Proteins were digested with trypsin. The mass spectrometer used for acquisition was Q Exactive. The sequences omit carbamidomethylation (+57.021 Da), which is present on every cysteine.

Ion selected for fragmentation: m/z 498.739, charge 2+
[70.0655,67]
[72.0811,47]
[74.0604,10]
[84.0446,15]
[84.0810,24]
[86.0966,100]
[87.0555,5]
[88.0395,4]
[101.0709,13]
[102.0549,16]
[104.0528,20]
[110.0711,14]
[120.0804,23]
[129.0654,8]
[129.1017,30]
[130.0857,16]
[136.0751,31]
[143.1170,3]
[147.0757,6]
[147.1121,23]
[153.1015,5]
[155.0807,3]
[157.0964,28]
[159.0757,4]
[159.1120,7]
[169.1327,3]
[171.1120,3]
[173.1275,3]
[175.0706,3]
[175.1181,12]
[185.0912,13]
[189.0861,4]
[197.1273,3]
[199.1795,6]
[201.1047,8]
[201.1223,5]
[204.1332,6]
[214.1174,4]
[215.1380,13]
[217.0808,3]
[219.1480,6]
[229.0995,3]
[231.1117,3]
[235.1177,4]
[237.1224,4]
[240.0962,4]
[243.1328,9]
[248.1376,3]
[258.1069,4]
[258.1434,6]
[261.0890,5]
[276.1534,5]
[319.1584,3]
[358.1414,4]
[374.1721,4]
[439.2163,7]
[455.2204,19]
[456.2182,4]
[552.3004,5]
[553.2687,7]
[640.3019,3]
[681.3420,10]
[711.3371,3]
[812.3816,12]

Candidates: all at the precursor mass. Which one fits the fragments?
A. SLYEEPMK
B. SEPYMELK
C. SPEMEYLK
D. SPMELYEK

D, sequence SPMELYEK.

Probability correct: 0.99
Peaks accounted for: {"imm(P)": 70.0655, "imm(E-H2O)": 84.0446, "imm(K-NH3)": 84.0810, "imm(L/I)": 86.0966, "imm(E)": 102.0549, "imm(M)": 104.0528, "y1-H2O+": 129.1017, "y1-NH3+": 130.0857, "imm(Y)": 136.0751, "y1+": 147.1121, "a2+": 157.0964, "b2+": 185.0912, "internal-PM-CO": 201.1047, "internal-PM": 229.0995, "y2-H2O+": 258.1434, "internal-ME": 261.0890, "y2+": 276.1534, "internal-PME": 358.1414, "internal-MEL": 374.1721, "y3+": 439.2163, "y7++": 455.2204, "y4+": 552.3004, "y5+": 681.3420, "y6+": 812.3816}
Probable second peptide in the scan: IEQFVYASPHDGK (3+, m/z 497.58): y2+ 204.1332, b2+ 243.1328, y3+ 319.1584, y4+ 456.2182, y5+ 553.2687, y6+ 640.3019, y7+ 711.3371